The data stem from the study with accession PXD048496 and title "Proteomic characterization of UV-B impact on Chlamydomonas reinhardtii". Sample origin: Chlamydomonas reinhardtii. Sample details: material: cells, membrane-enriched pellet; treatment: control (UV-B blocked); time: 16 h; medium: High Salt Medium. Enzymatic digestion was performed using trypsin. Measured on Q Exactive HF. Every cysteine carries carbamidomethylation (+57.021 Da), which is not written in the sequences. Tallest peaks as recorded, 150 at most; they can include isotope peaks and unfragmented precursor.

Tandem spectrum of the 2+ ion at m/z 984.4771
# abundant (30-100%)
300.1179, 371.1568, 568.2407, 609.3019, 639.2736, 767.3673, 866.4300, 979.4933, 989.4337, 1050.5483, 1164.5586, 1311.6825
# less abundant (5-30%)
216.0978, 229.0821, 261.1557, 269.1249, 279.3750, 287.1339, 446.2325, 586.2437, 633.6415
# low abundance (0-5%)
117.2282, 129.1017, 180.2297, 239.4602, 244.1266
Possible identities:
1) [+27.9949]-EAAANTAFNAIVSAYNANK (90%)
Chemical formula: C85H130N24O30; Theoretical neutral mass: 1966.9385 Da; Error: +0.6 ppm; Backbone bonds with an ion: 12 of 18; Protein match: Flagellar associated protein (CHLRE_02g081050v5, A0A2K3E0J7); Protein positions: 218-236; Organism: Chlamydomonas reinhardtii; Precursor neutral mass: 1966.940 Da; Residues whose order the peaks leave open: E1-A2, N5-T6, F8-N9, S13-A14, N16-A17, N18-K19
Matched peaks:
129.1017: y1-H2O
216.0978: NT internal
229.0821: b2
244.1266: y2-NH3
261.1557: y2
269.1249: ANT-H2O internal
287.1339: ANT internal
300.1179: b3
371.1568: b4
446.2325: y4
568.2407: b6-H2O
586.2437: b6
609.3019: y5
639.2736: b7-H2O
767.3673: y7
866.4300: y8
989.4337: b10
1050.5483: y10
1311.6825: y12